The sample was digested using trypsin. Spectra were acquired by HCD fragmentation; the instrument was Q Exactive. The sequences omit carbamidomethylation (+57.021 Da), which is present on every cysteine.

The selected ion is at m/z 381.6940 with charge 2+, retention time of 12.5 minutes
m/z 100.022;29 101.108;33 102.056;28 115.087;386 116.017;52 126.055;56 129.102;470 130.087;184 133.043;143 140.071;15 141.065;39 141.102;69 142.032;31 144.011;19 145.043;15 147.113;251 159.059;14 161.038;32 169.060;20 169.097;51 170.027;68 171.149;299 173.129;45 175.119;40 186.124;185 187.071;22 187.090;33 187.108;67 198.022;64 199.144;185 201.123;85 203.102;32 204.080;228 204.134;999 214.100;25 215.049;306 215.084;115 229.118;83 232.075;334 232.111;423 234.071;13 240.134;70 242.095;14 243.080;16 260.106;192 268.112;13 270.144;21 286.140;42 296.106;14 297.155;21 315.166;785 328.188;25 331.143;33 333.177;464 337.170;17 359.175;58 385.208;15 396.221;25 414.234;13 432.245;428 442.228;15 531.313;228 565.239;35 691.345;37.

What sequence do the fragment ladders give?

From precursor m/z 381.6940 and charge 2+, the neutral mass comes to 761.373 Da.

Here is the y series, read from the C-terminus and starting from water plus a proton (19.018):
y1 147.113: +128.095 = K
y2 204.134: +57.021 = G
y3 333.177: +129.043 = E
y4 432.245: +99.068 = V
y5 531.313: +99.068 = V
y6 691.345: +160.032 = C(+57.02)
Taking the last y ion from MH+ leaves 71.04 = A

b fragments, read from the N-terminus, starting with one proton (1.007):
b2 232.075: +231.068 = a gap consistent with A + C(+57.02)
b3 331.143: +99.068 = V

The matched peptide reads ACVVEGK and has a calculated mass of 761.374 Da.

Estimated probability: 0.99
Peaks accounted for:
y(1) 147.113
y(2) 204.134
y(3) 333.177
y(4) 432.245
y(5) 531.313
y(6) 691.345
b(2) 232.075
b(3) 331.143
y(1)-H2O 129.102
y(1)-NH3 130.087
y(2)-H2O 186.124
y(2)-NH3 187.108
y(3)-H2O 315.166
y(4)-H2O 414.234
y(6)-H2O++ 337.170
a(2) 204.080
int EG-H2O 169.060
int VV-CO 171.149
int EG 187.071
int VV 199.144
int VE-CO 201.123
int VE 229.118
int CV-CO 232.111
int CV 260.106
int VEG 286.140
int VVE 328.188
int CVV 359.175
int VVEG 385.208
imm. K 101.108
imm. E 102.056
imm. C(cam) 133.043